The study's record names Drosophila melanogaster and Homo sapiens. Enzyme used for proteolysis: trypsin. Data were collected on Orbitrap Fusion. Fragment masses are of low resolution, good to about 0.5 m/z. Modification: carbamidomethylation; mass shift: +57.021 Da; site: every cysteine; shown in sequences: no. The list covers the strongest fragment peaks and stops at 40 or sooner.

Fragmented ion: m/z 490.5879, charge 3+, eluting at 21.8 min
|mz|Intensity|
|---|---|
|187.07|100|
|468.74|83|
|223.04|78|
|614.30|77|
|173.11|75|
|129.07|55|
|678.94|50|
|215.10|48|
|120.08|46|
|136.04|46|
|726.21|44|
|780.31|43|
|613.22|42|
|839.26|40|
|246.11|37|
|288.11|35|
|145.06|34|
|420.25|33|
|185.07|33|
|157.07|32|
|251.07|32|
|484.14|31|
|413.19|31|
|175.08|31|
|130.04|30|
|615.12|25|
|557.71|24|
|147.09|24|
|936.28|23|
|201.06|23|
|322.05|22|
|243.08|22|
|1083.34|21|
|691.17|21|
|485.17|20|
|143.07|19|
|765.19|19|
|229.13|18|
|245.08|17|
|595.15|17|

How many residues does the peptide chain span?
13 residues.

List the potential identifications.
#1 ATTLDEILEAHEK: 99%

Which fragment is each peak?
- y1-H2O, 129.07
- a2, 145.06
- y1, 147.09
- b2, 173.11
- y6³⁺ or y4²⁺, 243.08
- a3, 246.11
- y3, 413.19
- y7²⁺, 420.25
- y4, 484.14
- y5-H2O, 595.15
- y5, 613.22
- y12-H2O²⁺ or y12-NH3²⁺, 691.17
- y6, 726.21
- y7, 839.26
- y9, 1083.34

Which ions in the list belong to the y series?
y1, y3, y4, y5, y6, y7 and y9.

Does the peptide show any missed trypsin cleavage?
No missed sites.

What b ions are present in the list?
b2.

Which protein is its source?
Gamma-tubulin complex component 3 (Grip91, Q9XYP8, Drosophila melanogaster), residues 736 to 748.